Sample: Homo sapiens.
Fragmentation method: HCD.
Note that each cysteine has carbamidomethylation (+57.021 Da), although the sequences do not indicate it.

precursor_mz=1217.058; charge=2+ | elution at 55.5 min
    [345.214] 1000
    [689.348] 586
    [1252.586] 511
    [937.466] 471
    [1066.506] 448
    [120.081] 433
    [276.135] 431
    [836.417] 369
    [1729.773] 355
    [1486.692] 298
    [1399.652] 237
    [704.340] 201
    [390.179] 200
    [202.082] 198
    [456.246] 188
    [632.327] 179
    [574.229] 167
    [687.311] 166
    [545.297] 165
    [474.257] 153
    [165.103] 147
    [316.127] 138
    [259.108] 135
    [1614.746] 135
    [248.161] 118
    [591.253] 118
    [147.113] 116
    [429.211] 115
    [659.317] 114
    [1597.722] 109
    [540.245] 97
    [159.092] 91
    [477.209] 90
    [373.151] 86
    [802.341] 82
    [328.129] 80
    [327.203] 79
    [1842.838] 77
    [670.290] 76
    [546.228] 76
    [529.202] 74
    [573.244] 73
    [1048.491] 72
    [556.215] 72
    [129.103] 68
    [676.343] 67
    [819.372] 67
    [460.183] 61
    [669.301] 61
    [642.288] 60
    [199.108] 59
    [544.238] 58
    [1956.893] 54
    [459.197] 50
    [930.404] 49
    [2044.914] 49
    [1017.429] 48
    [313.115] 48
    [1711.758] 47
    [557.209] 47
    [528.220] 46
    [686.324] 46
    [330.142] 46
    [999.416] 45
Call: FQNSNIDQSFWETFGSAEPTK
How sure: very high
Formula: C109H153N27O37
Monoisotopic mass: 2432.0921 Da
Bond coverage: 19 of 20
Organism: Homo sapiens
Precursor neutral mass: 2432.101 Da
Order not fixed by the main ion series: F1-Q2
Assigned peaks: y3 at 345.21, y7 at 689.35, y11 at 1252.59, y9 at 937.47, y10 at 1066.51, Imm-F at 120.08, b2 at 276.14, y8 at 836.42, y15 at 1729.77, y13 at 1486.69, y12 at 1399.65, b6 at 704.34, b3 at 390.18, int(NS) at 202.08, y4-H2O at 456.25, y6 at 632.33, b5-NH3 at 574.23, b6-NH3 at 687.31, y5 at 545.30, y4 at 474.26, int(NSN) at 316.13, b2-NH3 at 259.11, y14 at 1614.75, y2 at 248.16, b5 at 591.25, y1 at 147.11, int(NSNI) at 429.21, Imm-W at 159.09, b4 at 477.21, b3-NH3 at 373.15, b7-NH3 at 802.34, y3-H2O at 327.20, b5-H2O at 573.24, y10-H2O at 1048.49, y1-H2O at 129.10, a6 at 676.34, b7 at 819.37, b4-NH3 at 460.18, int(PT) at 199.11, y17 at 1956.89, b4-H2O at 459.20, b8-NH3 at 930.40, b9-NH3 at 1017.43, y15-H2O at 1711.76, b6-H2O at 686.32, int(QNS) at 330.14